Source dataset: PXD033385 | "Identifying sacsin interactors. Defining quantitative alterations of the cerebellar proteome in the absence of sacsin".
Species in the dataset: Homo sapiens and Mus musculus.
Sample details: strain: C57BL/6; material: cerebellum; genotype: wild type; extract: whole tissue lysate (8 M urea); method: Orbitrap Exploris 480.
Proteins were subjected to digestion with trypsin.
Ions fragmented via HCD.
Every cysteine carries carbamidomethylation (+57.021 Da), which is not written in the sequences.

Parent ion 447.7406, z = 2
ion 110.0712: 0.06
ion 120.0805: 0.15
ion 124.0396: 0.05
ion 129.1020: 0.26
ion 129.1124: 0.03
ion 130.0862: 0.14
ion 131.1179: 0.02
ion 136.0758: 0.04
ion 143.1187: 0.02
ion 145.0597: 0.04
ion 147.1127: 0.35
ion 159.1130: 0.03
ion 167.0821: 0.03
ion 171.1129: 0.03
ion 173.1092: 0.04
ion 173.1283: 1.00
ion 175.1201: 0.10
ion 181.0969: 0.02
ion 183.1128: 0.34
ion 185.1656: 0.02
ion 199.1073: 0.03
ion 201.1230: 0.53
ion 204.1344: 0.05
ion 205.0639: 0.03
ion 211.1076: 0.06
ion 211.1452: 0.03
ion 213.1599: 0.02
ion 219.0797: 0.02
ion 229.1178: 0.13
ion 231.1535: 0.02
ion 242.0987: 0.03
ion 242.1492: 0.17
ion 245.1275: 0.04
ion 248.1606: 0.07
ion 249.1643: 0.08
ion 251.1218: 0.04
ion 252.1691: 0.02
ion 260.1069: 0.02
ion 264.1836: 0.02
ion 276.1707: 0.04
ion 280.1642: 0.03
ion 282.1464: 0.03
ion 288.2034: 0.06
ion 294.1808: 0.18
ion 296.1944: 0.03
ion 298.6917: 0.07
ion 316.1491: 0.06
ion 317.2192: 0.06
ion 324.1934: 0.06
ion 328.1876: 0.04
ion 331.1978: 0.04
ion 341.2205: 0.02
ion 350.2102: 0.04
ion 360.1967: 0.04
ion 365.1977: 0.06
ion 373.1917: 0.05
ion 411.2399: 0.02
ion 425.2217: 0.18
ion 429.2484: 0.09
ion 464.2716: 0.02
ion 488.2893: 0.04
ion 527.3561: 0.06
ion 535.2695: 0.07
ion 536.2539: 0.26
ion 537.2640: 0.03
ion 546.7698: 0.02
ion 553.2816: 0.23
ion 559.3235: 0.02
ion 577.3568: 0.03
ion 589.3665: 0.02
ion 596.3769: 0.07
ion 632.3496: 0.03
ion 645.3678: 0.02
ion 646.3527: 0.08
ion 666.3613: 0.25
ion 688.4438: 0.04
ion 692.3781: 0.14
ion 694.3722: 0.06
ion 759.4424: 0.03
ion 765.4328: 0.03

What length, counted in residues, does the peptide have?
Residue count: 7.

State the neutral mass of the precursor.
Using (m/z − 1.00728) × 2, the mass is 893.467 Da.

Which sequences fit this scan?
1) EVIQMFK (99%)

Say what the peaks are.
ion	m/z
imm F	120.0805
y1-H2O	129.1020
y1-NH3	130.0862
y1	147.1127
a2	201.1230
b2-H2O	211.1076
b2	229.1178
y2-H2O	276.1707
y2	294.1808
b3-H2O	324.1934
int. VIQ	341.2205
int. IQM	373.1917
y3	425.2217
y4-H2O	535.2695
y4-NH3	536.2539
y4	553.2816
y5	666.3613
y6	765.4328

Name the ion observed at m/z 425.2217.
The peak at m/z 425.2217 belongs to y3, i.e. the last 3 residues (MFK), charge 1+.